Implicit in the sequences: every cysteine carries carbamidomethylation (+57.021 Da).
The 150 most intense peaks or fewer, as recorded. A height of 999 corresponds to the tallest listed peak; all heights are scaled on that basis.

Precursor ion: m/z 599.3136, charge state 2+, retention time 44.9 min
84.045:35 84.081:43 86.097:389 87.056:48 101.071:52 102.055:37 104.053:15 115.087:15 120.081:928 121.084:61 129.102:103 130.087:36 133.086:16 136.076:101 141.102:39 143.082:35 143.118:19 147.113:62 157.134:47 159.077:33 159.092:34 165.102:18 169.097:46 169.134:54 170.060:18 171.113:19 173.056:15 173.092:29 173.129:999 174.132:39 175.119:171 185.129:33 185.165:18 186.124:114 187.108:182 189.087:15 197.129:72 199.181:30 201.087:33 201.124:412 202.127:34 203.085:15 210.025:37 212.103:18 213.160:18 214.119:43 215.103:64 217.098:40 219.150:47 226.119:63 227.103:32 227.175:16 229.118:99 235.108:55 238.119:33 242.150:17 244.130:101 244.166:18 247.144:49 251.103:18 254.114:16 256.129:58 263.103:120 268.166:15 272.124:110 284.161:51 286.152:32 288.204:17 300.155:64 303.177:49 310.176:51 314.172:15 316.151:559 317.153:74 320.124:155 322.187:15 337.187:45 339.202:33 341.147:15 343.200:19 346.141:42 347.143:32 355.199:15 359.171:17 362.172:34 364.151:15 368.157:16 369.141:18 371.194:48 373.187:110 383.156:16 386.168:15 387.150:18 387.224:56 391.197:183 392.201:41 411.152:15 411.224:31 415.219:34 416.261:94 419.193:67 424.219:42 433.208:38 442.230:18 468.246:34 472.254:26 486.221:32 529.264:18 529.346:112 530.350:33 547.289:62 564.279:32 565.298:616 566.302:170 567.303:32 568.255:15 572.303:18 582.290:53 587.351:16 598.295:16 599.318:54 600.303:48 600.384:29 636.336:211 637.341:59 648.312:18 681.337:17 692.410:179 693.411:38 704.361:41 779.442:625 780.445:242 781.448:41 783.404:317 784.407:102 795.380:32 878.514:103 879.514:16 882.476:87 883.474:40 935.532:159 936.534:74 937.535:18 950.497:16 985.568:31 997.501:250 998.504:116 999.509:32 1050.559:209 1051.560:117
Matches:
- SLDVFAPGTYK (near certain)
PTMs: none | Chemical formula: C56H84N12O17 | Theoretical neutral mass: 1196.6077 Da | Precursor error: +4.1 ppm | Backbone bonds with an ion: 9 of 10 | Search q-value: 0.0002 | Protein: Protein MrgA (mrgA, P73321) | Location: 73-83 | Observed mass: 1196.613 Da
Peak identities: a2 173.129, F immonium 120.081, y5 565.298, b3 316.151, b2 201.124, L/I immonium 86.097, y7 783.404, y9 997.501, y6 636.336, int(DV-CO) 187.108, y5 iso1 566.302, y9 iso1 998.504, int(FAPG) 373.187, y1-H2O 129.102, y7 iso1 784.407, Y immonium 136.076, int(LD) 229.118, y8 882.476, b3 iso1 317.153, int(PGTY) 419.193, int(DV) 215.103, int(APG) 226.119, y5-H2O 547.289, y1 147.113, F immonium iso1 121.084, y6 iso1 637.341, int(PGT) 256.129, a4 387.224, y2 310.176, int(VF) 247.144, int(VF-CO) 219.150, int(AP) 169.097, K-NH3 immonium 84.081, y8 iso1 883.474, int(AP-CO) 141.102, a2 iso1 174.132, int(DVFA) 433.208, y1-NH3 130.087, int(DVF) 362.172, b4 415.219, y4 468.246, b2 iso1 202.127, int(PGT-H2O) 238.119, int(GT) 159.077, y5 iso2 567.303, y9 iso2 999.509, y3 411.224

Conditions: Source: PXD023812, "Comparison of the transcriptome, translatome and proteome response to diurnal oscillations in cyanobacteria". Sampled organism(s): Synechocystis sp. PCC 6803 substr. GT-I. Sample details: strain: PCC 6803 substrain GT-I; material: cells; medium: BG-11; setting: turbidostat photobioreactor, artificial day-night light regime, 7% CO2. Protease for the digest: trypsin. Mass spectrometer: Q Exactive HF. Fragmentation method: HCD.